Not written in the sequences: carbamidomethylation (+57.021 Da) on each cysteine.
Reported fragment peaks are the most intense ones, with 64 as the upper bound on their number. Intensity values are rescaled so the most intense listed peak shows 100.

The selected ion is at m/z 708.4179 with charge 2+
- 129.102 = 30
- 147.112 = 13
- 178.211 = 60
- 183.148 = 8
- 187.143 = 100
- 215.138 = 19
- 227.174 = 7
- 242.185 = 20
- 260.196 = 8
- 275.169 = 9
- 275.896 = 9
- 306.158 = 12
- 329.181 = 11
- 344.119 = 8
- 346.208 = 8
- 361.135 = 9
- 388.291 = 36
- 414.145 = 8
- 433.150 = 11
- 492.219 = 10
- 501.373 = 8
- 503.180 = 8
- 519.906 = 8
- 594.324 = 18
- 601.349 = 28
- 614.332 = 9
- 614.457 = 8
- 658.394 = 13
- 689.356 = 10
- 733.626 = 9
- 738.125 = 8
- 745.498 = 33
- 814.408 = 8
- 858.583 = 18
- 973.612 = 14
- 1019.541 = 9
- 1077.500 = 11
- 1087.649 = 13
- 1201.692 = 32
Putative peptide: TLNNDIMLIKLK
Conf.: 99%
Other contenders: none found
Monoisotopic mass: 1414.8218 Da; Error: -0.4 ppm; Matched intensity: 62%; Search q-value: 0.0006; Organism: Bos taurus; Specificity: one end was not made by the enzyme
Peaks accounted for: 187.143 a2, 388.291 y3, 745.498 y6, 1201.692 y10, 129.102 y1-H2O, 601.349 y10++, 242.185 y2-H2O, 215.138 b2, 858.583 y7, 973.612 y8, 1087.649 y9, 147.112 y1, 329.181 b3, 344.119 internal NND, 501.373 y4, 614.457 y5, 260.196 y2, 227.174 internal LI

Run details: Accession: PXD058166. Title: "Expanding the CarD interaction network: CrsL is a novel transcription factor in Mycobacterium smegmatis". Species sampled: Mycolicibacterium smegmatis. The sample: material: cells; genotype: wild type (untagged); time: stationary phase (24 h); medium: Middlebrook 7H9 with 0.2% glycerol and 0.05% Tween 80; extract: anti-FLAG immunoprecipitation eluate. Proteins were proteolysed with trypsin. Instrument: Orbitrap Fusion Lumos (fragmentation by HCD).